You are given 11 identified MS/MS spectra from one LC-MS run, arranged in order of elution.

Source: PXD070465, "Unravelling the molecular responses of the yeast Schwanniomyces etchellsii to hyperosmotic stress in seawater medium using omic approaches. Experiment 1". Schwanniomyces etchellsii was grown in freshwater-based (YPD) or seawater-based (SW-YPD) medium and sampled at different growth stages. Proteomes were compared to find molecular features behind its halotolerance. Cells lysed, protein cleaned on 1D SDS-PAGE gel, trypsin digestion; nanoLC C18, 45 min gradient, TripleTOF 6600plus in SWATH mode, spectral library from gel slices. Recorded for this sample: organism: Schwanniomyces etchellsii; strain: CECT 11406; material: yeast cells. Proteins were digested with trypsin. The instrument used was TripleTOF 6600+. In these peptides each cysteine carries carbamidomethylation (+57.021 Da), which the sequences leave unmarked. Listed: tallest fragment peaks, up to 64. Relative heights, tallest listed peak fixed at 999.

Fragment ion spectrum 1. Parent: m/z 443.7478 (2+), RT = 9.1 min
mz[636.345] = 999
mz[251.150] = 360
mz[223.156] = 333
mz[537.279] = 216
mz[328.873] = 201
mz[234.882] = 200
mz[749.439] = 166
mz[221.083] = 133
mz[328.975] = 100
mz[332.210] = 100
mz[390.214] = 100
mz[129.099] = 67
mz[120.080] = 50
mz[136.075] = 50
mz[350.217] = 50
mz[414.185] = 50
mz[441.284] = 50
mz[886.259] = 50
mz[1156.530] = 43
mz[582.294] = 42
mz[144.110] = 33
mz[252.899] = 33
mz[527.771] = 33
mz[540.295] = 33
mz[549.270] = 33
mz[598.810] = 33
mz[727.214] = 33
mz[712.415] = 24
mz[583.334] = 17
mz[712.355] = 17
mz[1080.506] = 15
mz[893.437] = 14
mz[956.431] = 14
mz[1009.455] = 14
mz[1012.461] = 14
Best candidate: HIVFASGR [99%]
Assigned peaks: y4 (390.214), y5 (537.279), y6 (636.345), y7 (749.439), b2 (251.150), b3 (350.217), b3-H2O (332.210), a2 (223.156), imm. F (120.080)

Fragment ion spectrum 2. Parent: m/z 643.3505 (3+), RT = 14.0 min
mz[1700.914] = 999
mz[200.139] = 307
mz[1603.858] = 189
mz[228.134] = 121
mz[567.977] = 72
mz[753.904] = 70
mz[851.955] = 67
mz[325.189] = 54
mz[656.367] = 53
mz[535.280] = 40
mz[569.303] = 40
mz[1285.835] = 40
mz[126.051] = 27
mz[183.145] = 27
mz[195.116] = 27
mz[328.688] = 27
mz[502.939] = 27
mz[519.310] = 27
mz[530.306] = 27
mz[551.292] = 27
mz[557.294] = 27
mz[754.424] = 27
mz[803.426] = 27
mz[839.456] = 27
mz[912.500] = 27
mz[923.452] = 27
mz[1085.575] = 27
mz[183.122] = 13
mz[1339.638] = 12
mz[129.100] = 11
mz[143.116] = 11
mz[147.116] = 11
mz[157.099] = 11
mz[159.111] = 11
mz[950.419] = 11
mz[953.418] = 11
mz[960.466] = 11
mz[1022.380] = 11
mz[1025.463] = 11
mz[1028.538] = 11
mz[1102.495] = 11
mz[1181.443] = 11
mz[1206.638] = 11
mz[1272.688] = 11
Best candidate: NLPPPPQRETAAPSLPSR [90%]
Assigned peaks: y6 (656.367), y6++ (328.688), y10 (1028.538), y14++ (753.904), y15 (1603.858), y16 (1700.914), b2 (228.134), b3 (325.189), b12 (1272.688), b10-NH3++ (557.294), a2 (200.139)

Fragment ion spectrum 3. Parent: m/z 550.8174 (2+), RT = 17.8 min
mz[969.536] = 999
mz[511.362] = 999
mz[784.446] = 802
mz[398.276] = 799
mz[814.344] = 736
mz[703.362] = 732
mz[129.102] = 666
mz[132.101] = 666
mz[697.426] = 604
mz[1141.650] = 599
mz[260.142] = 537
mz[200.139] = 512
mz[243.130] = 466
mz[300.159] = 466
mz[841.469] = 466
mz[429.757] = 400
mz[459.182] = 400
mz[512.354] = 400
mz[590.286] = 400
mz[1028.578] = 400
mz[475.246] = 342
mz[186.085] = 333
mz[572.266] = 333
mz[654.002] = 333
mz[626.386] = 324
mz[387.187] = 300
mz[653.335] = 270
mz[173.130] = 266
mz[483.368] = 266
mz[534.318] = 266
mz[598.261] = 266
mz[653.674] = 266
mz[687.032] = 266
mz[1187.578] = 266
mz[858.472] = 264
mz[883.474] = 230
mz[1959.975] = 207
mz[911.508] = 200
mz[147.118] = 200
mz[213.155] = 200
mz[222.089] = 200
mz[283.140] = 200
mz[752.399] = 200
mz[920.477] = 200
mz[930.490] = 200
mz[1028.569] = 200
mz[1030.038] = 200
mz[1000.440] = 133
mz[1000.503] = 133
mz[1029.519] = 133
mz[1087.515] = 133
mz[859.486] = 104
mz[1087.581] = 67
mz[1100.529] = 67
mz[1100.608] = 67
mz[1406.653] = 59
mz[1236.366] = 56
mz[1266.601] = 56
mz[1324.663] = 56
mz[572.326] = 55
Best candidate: AKVVIDASGQL [99%]
Assigned peaks: y1 (132.101), y5 (475.246), y6 (590.286), y7 (703.362), b2 (200.139), b4 (398.276), b5 (511.362), b6 (626.386), b7 (697.426), b8 (784.446), b9 (841.469), b10 (969.536), y2-NH3 (243.130), y3-NH3 (300.159), y4-NH3 (387.187), y6-H2O (572.266), y9-H2O (883.474), a5 (483.368), int(GQ) (186.085)

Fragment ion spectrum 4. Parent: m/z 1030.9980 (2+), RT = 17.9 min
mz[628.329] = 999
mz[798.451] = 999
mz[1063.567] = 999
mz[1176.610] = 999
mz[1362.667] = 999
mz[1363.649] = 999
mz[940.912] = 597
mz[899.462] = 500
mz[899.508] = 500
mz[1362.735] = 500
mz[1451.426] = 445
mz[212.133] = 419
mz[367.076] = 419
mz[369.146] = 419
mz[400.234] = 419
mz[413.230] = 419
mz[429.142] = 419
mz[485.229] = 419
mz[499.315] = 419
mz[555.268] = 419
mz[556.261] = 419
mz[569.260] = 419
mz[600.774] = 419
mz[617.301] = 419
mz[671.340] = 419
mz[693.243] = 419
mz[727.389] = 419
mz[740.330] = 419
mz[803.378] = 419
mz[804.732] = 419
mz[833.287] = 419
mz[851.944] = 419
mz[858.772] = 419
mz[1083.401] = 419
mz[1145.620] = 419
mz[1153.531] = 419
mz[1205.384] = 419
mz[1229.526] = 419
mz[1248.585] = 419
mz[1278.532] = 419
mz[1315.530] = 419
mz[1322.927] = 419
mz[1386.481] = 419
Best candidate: VVNGDDVDANYTAVEVQPR [90%]
Assigned peaks: y3 (400.234), y5 (628.329), y7 (798.451), y8 (899.508), y10 (1176.610), y12 (1362.667), b5 (485.229)

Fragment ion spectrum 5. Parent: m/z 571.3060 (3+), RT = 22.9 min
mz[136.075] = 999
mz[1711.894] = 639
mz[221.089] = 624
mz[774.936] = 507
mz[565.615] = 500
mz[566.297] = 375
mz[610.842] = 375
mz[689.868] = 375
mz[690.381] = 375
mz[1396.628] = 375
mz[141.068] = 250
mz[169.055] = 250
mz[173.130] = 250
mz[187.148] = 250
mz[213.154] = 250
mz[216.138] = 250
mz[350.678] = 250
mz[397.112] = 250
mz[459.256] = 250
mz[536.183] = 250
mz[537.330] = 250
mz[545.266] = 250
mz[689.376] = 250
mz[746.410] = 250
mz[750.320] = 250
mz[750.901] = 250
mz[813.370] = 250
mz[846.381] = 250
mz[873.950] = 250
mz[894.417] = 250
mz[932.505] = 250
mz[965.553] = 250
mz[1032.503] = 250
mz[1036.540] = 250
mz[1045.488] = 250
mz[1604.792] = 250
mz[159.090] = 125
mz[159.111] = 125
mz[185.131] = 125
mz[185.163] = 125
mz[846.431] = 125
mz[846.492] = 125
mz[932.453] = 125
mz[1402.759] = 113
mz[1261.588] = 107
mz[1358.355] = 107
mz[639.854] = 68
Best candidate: YGLTGAIFATDREAVK [90%]
Assigned peaks: y3++ (159.111), y9 (1036.540), y11++ (610.842), y13++ (689.868), y14++ (746.410), y15++ (774.936), b2 (221.089), b6-H2O (545.266), parent (1711.894), imm. Y (136.075)

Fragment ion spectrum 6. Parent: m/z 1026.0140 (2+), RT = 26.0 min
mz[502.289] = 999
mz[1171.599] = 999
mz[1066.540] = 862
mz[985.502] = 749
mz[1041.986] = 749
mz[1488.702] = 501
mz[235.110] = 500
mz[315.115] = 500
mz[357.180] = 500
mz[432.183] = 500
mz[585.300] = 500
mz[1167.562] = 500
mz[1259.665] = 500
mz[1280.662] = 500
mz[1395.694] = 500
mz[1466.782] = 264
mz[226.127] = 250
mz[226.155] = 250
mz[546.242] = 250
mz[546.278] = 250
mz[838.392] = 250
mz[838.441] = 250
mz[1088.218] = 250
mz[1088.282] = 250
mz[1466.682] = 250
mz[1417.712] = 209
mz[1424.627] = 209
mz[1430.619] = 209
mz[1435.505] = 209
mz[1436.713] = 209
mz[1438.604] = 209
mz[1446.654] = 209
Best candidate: NKDNLADLTPNQYFEIR [90%]
Assigned peaks: y8 (1066.540), y9 (1167.562), y10 (1280.662), y11 (1395.694), b5 (585.300), b9 (985.502), y14-H2O++ (838.441)

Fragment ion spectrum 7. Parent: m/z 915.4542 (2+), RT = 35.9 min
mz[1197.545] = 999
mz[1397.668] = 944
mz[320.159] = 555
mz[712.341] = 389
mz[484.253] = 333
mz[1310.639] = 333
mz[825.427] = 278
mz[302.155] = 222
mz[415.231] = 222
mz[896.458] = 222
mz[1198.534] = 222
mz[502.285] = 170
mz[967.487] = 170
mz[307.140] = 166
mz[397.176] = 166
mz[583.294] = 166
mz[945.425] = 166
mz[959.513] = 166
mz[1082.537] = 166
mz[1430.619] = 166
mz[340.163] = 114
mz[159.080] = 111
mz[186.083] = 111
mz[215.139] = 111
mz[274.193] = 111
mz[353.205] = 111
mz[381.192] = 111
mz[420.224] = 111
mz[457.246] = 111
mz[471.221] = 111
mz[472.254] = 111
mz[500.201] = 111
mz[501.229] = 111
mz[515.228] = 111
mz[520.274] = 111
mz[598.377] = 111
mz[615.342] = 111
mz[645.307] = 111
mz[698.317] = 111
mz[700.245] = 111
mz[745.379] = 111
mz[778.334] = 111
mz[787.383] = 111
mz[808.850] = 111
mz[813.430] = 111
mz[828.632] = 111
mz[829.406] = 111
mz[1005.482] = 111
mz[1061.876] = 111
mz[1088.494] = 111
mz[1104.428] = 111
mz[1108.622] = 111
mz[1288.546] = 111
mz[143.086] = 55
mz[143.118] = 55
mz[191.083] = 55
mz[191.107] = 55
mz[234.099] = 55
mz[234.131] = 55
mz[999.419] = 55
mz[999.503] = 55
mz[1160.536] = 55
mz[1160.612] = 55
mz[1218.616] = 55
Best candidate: AFTLSLDDAALEYLCK [99%]
Assigned peaks: y2 (307.140), y3 (420.224), y4 (583.294), y5 (712.341), y6 (825.427), y7 (896.458), y8 (967.487), y8++ (484.253), y9 (1082.537), y10 (1197.545), y11 (1310.639), y12 (1397.668), b3 (320.159), b5 (520.274), b10 (1005.482), b3-H2O (302.155), b4-H2O (415.231), b6-H2O (615.342), int(TL) (215.139)

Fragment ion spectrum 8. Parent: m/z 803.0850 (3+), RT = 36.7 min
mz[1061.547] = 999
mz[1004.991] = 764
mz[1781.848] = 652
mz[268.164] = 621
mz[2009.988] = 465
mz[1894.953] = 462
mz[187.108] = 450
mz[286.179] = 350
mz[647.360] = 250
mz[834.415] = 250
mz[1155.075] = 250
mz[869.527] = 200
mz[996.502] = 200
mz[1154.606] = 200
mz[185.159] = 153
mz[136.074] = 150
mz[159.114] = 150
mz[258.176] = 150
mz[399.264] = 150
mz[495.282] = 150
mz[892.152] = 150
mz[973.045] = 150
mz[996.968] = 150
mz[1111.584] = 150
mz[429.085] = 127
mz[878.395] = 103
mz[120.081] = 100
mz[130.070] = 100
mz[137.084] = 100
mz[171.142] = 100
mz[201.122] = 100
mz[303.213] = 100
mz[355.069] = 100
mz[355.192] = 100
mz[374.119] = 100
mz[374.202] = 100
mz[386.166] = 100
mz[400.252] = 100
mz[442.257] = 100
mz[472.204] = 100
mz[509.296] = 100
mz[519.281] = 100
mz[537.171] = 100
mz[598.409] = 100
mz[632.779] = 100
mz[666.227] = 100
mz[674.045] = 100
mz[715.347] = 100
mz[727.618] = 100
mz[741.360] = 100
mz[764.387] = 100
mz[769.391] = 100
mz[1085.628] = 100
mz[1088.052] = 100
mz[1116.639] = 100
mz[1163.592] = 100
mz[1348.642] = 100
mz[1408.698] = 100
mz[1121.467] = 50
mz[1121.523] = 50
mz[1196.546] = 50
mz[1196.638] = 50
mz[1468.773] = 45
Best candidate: VSVINLDEEYEDLLKQSWVK [90%]
Assigned peaks: y5 (647.360), y9 (1116.639), y12++ (769.391), y14 (1781.848), y15 (1894.953), y16++ (1004.991), y17++ (1061.547), y19++ (1154.606), b2 (187.108), b3 (286.179), b4 (399.264), y16-NH3++ (996.502), b3-H2O (268.164), a2 (159.114), a3 (258.176), int(DEE) (374.119), int(NLDE) (472.204), imm. Y (136.074)

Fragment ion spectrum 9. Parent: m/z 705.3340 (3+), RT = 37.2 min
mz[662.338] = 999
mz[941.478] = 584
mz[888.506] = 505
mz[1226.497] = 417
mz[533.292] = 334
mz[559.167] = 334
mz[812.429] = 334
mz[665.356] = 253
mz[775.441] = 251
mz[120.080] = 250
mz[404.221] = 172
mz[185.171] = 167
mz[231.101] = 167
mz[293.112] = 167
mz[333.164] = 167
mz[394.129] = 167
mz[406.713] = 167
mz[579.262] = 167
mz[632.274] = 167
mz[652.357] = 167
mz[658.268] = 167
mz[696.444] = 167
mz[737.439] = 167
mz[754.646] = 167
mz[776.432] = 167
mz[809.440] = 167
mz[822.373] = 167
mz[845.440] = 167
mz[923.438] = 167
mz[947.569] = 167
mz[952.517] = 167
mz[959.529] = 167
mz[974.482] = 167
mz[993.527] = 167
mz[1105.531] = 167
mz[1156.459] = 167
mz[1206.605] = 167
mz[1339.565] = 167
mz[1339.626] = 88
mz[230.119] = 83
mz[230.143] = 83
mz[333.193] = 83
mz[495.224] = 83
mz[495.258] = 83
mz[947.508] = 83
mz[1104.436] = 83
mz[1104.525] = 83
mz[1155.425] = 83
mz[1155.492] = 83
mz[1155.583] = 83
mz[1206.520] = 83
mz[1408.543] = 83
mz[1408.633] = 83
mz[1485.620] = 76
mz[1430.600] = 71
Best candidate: GMGAYVCGEETALIESLEGK [90%]
Assigned peaks: y5 (533.292), y6 (662.338), y8 (888.506), y9 (959.529), b6 (579.262), b11 (1155.425), b12 (1226.497), b13 (1339.565)

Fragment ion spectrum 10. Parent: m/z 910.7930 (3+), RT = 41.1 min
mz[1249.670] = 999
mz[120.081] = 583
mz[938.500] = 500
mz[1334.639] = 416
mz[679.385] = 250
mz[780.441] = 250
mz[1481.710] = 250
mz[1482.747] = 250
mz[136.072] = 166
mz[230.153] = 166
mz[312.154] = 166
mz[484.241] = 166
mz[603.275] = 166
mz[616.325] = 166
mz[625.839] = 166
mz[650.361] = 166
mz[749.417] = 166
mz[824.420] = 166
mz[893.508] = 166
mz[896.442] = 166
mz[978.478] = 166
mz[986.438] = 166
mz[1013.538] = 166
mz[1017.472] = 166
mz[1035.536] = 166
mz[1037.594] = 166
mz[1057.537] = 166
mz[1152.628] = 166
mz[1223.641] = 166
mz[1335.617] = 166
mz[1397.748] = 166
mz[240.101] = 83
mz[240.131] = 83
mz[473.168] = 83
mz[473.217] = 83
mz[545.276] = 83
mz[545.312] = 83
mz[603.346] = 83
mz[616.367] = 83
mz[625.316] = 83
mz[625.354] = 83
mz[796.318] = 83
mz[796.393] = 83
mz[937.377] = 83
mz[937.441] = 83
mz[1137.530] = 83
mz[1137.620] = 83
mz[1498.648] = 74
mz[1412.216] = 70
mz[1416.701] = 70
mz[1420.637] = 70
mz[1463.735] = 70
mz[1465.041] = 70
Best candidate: TKLAMPEMDIGFFPDVGTTFFLPR [90%]
Assigned peaks: y5 (679.385), y6 (780.441), y8 (938.500), y9 (1037.594), y11 (1249.670), b2 (230.153), b5 (545.312), b9 (1017.472), b12 (1334.639), b13 (1481.710), y11-H2O++ (616.325), b13-H2O (1463.735), int(PDV) (312.154), int(PEMD) (473.168), imm. F (120.081)

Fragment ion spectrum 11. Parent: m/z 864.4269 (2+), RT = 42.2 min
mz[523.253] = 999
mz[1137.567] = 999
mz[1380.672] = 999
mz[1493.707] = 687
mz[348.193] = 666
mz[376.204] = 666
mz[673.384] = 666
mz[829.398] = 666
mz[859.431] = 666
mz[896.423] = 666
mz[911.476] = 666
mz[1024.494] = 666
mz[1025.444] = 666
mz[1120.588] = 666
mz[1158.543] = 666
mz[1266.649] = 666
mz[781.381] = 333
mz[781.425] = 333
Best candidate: SFINELQELMFSNR [90%]
Assigned peaks: y4 (523.253), y7 (896.423), y8 (1024.494), y9 (1137.567), y11 (1380.672), b3 (348.193)